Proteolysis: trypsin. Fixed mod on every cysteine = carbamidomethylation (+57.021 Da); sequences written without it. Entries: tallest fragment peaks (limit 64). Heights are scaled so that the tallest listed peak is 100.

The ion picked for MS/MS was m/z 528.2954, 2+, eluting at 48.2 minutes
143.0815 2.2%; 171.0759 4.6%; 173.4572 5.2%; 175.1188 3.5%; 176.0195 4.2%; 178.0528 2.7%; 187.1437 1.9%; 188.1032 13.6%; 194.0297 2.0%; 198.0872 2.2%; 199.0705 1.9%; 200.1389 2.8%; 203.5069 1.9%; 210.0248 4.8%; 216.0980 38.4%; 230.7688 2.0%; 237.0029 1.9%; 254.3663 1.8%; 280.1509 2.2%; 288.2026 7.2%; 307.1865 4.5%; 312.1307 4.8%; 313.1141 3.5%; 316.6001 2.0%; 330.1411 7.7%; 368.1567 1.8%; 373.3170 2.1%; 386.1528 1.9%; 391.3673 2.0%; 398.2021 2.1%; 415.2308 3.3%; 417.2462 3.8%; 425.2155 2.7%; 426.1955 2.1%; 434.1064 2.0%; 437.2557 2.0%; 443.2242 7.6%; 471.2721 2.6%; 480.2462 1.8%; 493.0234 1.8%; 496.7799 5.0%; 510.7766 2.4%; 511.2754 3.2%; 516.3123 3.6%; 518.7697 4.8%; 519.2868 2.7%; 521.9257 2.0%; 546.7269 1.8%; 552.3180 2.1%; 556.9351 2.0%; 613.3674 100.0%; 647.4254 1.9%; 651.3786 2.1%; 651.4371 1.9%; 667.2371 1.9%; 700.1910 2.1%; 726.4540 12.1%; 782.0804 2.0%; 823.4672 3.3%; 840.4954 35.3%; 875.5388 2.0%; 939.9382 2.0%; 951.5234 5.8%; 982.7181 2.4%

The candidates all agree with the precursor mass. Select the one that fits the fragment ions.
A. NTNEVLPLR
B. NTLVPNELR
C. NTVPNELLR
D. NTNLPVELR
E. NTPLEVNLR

Choose D, NTNLPVELR.

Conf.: secure, 99%
Identified fragments: 175.1188 y1+, 188.1032 a2+, 198.0872 b2-H2O+, 199.0705 b2-NH3+, 216.0980 b2+, 288.2026 y2+, 307.1865 y5++, 312.1307 b3-H2O+, 313.1141 b3-NH3+, 330.1411 b3+, 415.2308 a4+, 417.2462 y3+, 425.2155 b4-H2O+, 426.1955 b4-NH3+, 443.2242 b4+, 471.2721 y8++, 516.3123 y4+, 519.2868 prec-H2O++, 613.3674 y5+, 726.4540 y6+, 823.4672 y7-NH3+, 840.4954 y7+